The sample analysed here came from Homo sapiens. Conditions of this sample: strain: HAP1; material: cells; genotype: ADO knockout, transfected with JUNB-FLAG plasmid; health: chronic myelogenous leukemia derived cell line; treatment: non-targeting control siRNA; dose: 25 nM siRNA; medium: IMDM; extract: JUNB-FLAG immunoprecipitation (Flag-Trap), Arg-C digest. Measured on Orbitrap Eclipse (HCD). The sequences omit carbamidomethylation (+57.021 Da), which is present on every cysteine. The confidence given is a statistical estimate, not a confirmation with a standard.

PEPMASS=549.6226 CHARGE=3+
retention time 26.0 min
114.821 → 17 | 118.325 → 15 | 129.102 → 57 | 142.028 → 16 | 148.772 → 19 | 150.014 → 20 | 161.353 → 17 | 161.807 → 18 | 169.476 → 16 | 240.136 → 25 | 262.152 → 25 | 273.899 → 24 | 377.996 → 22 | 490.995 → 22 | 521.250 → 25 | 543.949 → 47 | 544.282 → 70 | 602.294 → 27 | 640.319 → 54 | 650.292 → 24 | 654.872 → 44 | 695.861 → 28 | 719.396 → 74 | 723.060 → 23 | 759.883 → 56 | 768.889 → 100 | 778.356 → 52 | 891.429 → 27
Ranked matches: {"KELQKELQEQMSR": "very strong, 99%"}
Modifications: none
Formula: C68H119N21O24S
Matched intensity: 36%
Backbone bonds with an ion: 6 of 12
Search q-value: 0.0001
Assignments:
| m/z | ion |
|---|---|
| 262.15 | y2 |
| 521.25 | y4 |
| 650.29 | y5 |
| 778.36 | y6 |
| 891.43 | y7 |
| 759.88 | y12²⁺ |
| 240.14 | b2-H2O |
| 543.95 | p-NH3³⁺ |
| 544.28 | p-NH3³⁺+i |